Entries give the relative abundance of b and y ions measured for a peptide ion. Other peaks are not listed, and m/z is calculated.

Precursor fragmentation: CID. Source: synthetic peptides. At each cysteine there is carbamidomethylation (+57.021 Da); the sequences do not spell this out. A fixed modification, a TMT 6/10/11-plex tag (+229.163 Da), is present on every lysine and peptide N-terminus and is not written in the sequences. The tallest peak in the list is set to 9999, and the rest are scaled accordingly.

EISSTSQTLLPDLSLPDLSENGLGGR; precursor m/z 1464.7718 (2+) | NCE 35
459.267;100 y5
472.297;200 b2
559.329;500 b3
573.310;800 y6
646.361;400 b4
702.353;200 y7
747.409;400 b5
789.385;400 y8
820.418;200 y16++
834.441;800 b6
902.469;4299 y9
933.502;200 y18++
962.499;1700 b7
1017.496;100 y10
1063.547;2099 b8
1114.549;4499 y11
1176.631;5200 b9
1227.633;1300 y12
1289.715;9999 b10
1314.665;1500 y13
1386.768;400 b11
1427.749;6498 y14
1501.795;1700 b12
1542.776;400 y15
1614.879;700 b13
1639.829;9999 y16
1752.913;2099 y17
1814.995;900 b15
1865.997;300 y18
1967.044;1000 y19

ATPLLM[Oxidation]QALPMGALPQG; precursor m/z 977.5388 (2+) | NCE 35
301.207;1500 b1
402.255;100 b2
414.235;500 y4
542.293;200 y6
612.392;300 b4
673.334;200 y7
725.476;500 b5
770.387;9398 y8
872.511;400 b6
883.471;1500 y9
954.508;1000 y10
1000.570;200 b7
1071.607;900 b8
1082.566;100 y11
1184.691;9999 b9
1229.602;300 y12
1342.686;100 y13
1412.784;400 b11
1540.843;900 b13
1552.823;300 y15
1653.927;4699 b14

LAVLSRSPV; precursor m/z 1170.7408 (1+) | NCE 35
343.254;800 b1
414.291;3000 b2
458.272;300 y4
513.360;5297 b3
545.304;300 y5
626.444;6098 b4
658.388;400 y6
713.476;3300 b5
757.457;400 y7
828.494;900 y8
869.577;9999 b6
956.609;4799 b7
1053.662;2300 b8

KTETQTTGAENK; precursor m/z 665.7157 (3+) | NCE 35
344.742;600 b2++
345.703;400 y4++
374.214;200 y5++
376.276;3401 y1
409.263;5200 b3++
424.737;600 y6++
459.787;3401 b4++
475.261;400 y7++
490.319;7001 y2
523.816;6801 b5++
539.291;400 y8++
574.340;7597 b6++
587.428;1600 b1
589.814;800 y9++
619.361;6601 y3
624.864;9999 b7++
653.374;8197 b8++
654.336;5400 y10++
688.893;9198 b9++
690.398;3401 y4
747.420;9599 y5
753.414;5800 b10++
810.436;4599 b11++
817.518;1600 b3
848.468;6201 y6
949.515;3601 y7
1046.625;1000 b5
1077.574;600 y8
1147.672;800 b6
1178.621;1600 y9
1376.779;200 b9
1505.821;200 b10